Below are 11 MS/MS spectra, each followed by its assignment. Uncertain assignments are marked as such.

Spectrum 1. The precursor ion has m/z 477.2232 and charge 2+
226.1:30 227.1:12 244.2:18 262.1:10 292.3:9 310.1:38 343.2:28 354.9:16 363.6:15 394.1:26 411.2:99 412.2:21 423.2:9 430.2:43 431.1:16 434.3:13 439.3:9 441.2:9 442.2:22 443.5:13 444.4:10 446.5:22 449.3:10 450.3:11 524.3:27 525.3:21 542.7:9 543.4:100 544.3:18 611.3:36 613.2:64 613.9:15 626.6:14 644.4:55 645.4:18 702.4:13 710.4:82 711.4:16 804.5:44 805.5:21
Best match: DQVSLS[+79.9663]PK - confident
Theoretical neutral mass: 952.4267 Da
Stretches of unproven order: D1-Q2, S6-K8
Peak annotations:
226.1: b2-H2O or y2-H2O
244.2: y2 or b2
343.2: b3
411.2: y3
430.2: b4
431.1: b4 13C
524.3: y4
543.4: b5
544.3: b5 13C
611.3: y5
710.4: y6
711.4: y6 13C

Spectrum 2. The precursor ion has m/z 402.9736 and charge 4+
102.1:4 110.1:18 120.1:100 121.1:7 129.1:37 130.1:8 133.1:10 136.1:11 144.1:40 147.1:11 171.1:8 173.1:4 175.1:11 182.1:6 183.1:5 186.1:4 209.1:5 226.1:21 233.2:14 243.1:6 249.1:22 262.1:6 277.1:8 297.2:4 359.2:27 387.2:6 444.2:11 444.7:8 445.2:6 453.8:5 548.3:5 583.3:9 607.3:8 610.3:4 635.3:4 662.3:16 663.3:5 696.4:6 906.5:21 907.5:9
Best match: unassigned

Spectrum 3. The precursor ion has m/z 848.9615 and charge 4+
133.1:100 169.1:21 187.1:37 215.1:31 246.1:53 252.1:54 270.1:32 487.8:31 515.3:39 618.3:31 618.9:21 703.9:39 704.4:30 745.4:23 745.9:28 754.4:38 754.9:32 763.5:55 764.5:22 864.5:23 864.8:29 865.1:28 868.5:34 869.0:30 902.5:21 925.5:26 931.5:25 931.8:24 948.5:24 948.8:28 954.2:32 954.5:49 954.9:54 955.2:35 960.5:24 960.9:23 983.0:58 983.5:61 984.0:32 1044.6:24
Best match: no peptide assigned

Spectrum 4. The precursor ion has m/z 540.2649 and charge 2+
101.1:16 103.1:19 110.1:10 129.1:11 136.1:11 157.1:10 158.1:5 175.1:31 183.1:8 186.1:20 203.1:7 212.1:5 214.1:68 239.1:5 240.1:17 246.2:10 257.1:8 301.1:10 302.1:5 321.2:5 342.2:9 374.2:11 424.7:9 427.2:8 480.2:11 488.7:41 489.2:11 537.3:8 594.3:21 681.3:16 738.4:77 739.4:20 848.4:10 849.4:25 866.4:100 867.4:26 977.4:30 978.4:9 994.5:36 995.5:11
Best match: no peptide assigned

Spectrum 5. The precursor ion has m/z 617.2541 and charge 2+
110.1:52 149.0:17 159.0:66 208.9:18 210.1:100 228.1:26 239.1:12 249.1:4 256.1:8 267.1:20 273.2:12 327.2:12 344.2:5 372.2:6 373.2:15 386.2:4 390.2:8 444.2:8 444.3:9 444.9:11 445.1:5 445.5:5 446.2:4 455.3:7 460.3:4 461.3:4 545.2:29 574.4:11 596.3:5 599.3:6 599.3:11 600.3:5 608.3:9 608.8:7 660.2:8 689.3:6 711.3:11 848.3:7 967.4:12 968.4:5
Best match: unknown

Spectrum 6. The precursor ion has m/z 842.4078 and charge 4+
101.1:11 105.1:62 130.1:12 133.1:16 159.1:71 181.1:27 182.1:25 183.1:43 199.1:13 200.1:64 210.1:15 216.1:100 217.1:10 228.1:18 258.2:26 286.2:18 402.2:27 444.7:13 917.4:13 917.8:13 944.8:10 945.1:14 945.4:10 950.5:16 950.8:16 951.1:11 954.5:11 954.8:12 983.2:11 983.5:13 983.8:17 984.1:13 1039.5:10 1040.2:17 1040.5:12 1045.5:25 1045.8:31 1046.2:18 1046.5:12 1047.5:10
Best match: unassigned

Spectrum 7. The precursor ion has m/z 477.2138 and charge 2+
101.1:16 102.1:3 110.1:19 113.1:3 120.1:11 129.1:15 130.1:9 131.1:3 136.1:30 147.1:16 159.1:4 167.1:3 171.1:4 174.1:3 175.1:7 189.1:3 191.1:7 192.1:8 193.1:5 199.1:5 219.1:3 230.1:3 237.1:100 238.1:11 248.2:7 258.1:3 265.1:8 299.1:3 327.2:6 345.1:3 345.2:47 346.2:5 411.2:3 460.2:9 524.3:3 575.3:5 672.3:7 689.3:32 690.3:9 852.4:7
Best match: unassigned

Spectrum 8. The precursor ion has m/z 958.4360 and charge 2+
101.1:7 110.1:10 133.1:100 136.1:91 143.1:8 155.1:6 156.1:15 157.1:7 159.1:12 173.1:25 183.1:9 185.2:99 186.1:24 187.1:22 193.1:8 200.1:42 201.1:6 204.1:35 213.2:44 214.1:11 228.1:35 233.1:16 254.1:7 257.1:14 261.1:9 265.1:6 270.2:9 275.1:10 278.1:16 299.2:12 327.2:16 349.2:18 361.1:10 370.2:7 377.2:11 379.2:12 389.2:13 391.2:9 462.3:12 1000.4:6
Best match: unknown

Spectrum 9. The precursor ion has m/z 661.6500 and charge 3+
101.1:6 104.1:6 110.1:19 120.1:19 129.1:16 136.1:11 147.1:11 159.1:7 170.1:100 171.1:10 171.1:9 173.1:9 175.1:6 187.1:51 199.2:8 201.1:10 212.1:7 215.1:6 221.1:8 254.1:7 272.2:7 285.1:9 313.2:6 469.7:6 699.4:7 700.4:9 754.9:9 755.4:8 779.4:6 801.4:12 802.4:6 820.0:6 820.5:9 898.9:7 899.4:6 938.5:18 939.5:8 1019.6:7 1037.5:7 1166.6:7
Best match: no peptide assigned

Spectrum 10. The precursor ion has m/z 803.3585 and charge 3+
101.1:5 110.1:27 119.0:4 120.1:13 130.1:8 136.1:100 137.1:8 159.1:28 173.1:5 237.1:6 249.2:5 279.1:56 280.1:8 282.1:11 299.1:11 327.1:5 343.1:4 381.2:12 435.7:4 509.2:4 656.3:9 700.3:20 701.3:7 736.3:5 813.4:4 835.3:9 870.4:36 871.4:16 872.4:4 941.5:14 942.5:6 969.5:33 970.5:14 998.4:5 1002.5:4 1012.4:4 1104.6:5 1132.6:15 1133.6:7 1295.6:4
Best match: no reliable match

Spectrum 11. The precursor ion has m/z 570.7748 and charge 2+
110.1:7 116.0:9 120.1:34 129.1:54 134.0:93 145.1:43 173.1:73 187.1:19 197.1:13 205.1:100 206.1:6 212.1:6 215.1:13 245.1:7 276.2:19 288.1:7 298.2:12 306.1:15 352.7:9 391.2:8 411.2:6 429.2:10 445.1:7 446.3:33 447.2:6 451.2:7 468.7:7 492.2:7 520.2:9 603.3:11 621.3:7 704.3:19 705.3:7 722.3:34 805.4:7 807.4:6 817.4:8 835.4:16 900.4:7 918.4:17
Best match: not identified

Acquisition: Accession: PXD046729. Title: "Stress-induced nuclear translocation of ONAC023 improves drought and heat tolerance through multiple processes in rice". Source species: Oryza sativa. Seedlings crosslinked with EGS and formaldehyde, proteins extracted and immunoprecipitated with anti-FLAG magnetic beads, eluted, briefly run on SDS-PAGE, in-gel trypsin digestion; LC-MS/MS on Orbitrap Velos Pro. MS instrument: LTQ Orbitrap Velos. Fragment tolerance: 0.5 m/z.